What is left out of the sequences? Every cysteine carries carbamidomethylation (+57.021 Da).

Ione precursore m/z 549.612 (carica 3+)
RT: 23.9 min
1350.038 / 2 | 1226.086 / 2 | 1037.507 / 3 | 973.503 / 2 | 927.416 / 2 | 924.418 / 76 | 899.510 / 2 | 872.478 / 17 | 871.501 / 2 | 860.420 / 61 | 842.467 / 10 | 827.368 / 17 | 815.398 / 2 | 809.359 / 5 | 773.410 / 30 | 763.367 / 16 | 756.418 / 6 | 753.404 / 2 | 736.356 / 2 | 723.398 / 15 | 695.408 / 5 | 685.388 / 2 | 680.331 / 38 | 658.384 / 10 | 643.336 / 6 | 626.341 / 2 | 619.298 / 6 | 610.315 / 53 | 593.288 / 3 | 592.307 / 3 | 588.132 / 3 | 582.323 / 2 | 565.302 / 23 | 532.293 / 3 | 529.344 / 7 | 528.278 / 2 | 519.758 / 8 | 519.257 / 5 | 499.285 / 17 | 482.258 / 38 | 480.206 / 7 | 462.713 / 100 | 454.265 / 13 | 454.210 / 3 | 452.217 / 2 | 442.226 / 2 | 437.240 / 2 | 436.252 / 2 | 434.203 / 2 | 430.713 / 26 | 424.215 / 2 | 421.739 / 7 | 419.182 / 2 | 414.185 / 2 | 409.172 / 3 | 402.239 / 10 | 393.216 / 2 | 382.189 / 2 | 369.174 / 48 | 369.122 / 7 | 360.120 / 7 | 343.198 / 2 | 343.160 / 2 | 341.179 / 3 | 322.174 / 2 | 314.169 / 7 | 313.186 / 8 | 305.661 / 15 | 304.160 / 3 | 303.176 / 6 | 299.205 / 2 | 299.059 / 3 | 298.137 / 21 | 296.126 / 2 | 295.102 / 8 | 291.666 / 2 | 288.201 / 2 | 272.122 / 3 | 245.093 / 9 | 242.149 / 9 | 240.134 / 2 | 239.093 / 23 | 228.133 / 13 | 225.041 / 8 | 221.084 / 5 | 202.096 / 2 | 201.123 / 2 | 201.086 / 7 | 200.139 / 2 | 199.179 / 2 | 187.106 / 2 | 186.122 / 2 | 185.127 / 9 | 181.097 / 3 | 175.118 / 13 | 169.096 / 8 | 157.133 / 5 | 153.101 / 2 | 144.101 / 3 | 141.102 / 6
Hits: {"PAEALQLPM(ox)DYVQR": "99%"}
PTMs: oxidation on M9
Formula: C72H115N19O23S
Share of listed intensity explained: 72%
Protein match: Phenylalanine--tRNA ligase alpha subunit (FARSA, Q9Y285)
Location: 282-295
Protein's organism: Homo sapiens
Order taken from the database: P1-A2
Assigned peaks:
  141.102 a2
  157.133 internal AL-CO
  169.096 b2
  175.118 y1
  185.127 internal AL
  200.139 internal VQ-CO
  201.086 internal AE
  228.133 internal VQ
  242.149 internal LQ
  245.093 internal PM(ox)
  272.122 internal AEA
  298.137 b3
  303.176 y2
  313.186 internal ALQ
  314.169 internal EAL
  341.179 a4
  360.120 internal PM(ox)D
  369.174 b4
  382.189 y6-CH4SO++
  402.239 y3
  414.185 y6++
  430.713 y7-CH4SO++
  442.226 internal EALQ
  454.265 a5
  462.713 y7++
  482.258 b5
  519.257 y8++
  528.278 p-CH4SO+++
  565.302 y4
  582.323 a6
  592.307 b6-H2O
  593.288 b6-NH3
  610.315 b6
  680.331 y5
  695.408 a7
  723.398 b7
  763.367 y6-CH4SO
  809.359 y6-H2O
  827.368 y6
  860.420 y7-CH4SO
  924.418 y7
  973.503 y8-CH4SO
  1037.507 y8

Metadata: Sample species: Homo sapiens. Recorded for this sample: run type: fraction series; strain: Jurkat; material: cell lysate; extract: ubiquitinated peptides (COFRADIC enrichment); method: Q Exactive. How were the ions fragmented? By HCD.